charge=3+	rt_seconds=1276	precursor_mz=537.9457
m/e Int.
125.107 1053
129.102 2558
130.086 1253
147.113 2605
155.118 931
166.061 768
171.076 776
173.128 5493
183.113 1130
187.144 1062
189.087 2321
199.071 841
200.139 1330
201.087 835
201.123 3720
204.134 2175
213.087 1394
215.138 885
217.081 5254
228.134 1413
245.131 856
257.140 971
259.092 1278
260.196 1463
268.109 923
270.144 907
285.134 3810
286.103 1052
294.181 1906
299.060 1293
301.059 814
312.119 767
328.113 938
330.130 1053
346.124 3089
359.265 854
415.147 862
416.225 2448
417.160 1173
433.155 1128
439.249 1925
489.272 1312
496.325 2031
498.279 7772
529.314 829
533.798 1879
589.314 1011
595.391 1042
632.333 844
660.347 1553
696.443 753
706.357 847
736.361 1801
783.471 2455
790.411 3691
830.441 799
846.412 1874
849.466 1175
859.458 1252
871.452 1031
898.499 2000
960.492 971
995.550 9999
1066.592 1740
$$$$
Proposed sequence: LSSEEAPDSTVHVIK
ID confidence: 0.99
PTMs: none
Formula: C69H114N18O26
Theoretical neutral mass: 1610.8152 Da
Matched intensity: 64%
Backbone bonds with an ion: 11 of 14
Taxon: Nezara viridula
Observed mass: 1610.815 Da
Order taken from the database: L1-S2, S3-E5
Identified fragments: y1 at 147.113, y2 at 260.196, y3 at 359.265, y4 at 496.325, y5 at 595.391, y6 at 696.443, y7 at 783.471, y8 at 898.499, y9 at 995.550, y9 2+ at 498.279, y10 at 1066.592, y10 2+ at 533.798, y13 2+ at 706.357, b2 at 201.123, y1-H2O at 129.102, y1-NH3 at 130.086, y9-H2O 2+ at 489.272, y11-H2O 2+ at 589.314, b2-H2O at 183.113, b3-H2O at 270.144, a2 at 173.128, internal ST-H2O at 171.076, internal ST at 189.087, internal SE-H2O at 199.071, internal EA at 201.087, internal PD at 213.087, internal SE at 217.081, internal EE at 259.092, internal EEA-H2O at 312.119, internal SEE-H2O at 328.113, internal EEA at 330.130, internal SEE at 346.124, internal SEEA at 417.160, internal SSEE at 433.155

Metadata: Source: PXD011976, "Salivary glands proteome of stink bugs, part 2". The specimen is from Nezara viridula. Protease: trypsin. The experiment used Q Exactive Plus as its mass spectrometer.